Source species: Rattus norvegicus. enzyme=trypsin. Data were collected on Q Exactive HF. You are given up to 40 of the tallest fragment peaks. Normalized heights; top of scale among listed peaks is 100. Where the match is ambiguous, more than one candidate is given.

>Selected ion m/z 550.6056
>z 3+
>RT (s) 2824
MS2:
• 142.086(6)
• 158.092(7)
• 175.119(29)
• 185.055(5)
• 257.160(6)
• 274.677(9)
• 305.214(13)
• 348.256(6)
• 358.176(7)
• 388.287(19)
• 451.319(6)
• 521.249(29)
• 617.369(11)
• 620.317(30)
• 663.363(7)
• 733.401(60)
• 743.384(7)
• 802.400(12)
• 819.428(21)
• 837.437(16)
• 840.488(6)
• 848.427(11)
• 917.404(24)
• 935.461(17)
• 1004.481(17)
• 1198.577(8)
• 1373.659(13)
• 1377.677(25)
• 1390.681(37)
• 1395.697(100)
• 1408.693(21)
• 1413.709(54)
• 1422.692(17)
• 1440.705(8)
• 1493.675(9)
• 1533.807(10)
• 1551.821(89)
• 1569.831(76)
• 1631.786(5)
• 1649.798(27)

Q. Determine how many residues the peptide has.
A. 11 residues in total.

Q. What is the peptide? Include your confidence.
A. (tmtpro)-SRS(ph)SDIVSC(cam)VR
Posterior probability: 95%

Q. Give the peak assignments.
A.
mz,ion
175.119,y(1)+
521.249,y(4)+
620.317,y(5)+
733.401,y(6)+
848.427,y(7)+
935.461,y(8)+
274.677,b(2)++
358.176,b(3)++
917.404,b(5)+
158.092,y(1)-NH3+
257.160,y(2)-NH3+
1004.481,y(9)-H3PO4+
617.369,b(3)-H3PO4+
819.428,b(5)-H3PO4+
1198.577,b(8)-H2O+
1649.798,precursor+
305.214,cleaved tag